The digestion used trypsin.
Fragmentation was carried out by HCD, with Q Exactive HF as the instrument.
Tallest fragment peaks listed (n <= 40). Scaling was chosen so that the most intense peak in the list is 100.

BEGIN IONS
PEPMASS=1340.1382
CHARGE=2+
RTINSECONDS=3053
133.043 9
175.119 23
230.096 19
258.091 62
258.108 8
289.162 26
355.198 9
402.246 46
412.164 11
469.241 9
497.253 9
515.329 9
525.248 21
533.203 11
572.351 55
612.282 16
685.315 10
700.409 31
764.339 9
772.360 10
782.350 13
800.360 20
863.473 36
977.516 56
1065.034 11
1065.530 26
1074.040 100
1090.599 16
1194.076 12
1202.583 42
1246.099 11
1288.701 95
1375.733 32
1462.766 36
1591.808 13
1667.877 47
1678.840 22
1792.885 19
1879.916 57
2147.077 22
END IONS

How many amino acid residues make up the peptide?
Peptide length = 25 residues.

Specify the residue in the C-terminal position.
Arginine, symbol R.

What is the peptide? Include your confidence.
STSPC[+57.0215]PGISNSESSPTLNYQGILNR
Probability correct: 99%

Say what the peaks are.
175.119 [y1 +R]; 289.162 [y2 +N]; 402.246 [y3 +L]; 515.329 [y4 +I]; 572.351 [y5 +G]; 700.409 [y6 +Q]; 863.473 [y7 +Y]; 977.516 [y8 +N]; 1090.599 [y9 +L]; 1288.701 [y11 +PT]; 1375.733 [y12 +S]; 1462.766 [y13 +S]; 1591.808 [y14 +E]; 1678.840 [y15 +S]; 1792.885 [y16 +N]; 1879.916 [y17 +S]; 2147.077 [y20 +PGI]; 1074.040 [y20²⁺]; 1202.583 [y22²⁺ +PC[+57.0215]]; 1246.099 [y23²⁺ +S]; 533.203 [b5]; 800.360 [b8 +PGI]; 1065.034 [y20-H2O²⁺]; 1065.530 [y20-NH3²⁺]; 1194.076 [y22-NH3²⁺]; 258.108 [b3-H2O]; 782.350 [b8-H2O]; 772.360 [a8]; 230.096 [int(PC[+57.0215]-CO)]; 258.091 [int(PC[+57.0215])]; 355.198 [int(PGIS)]; 412.164 [int(PC[+57.0215]PG)]; 469.241 [int(PGISN)]; 525.248 [int(PC[+57.0215]PGI)]; 612.282 [int(PC[+57.0215]PGIS)]; 133.043 [immonium C(cam)]

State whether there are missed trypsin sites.
No site was missed.

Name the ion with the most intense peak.
The ion y20²⁺ gives the peak at m/z 1074.040; it corresponds to the last 20 residues (PGISNSESSPTLNYQGILNR), charge 2+.

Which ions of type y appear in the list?
y1, y2, y3, y4, y5, y6, y7, y8, y9, y11, y12, y13, y14, y15, y16, y17, y20, y22 and y23.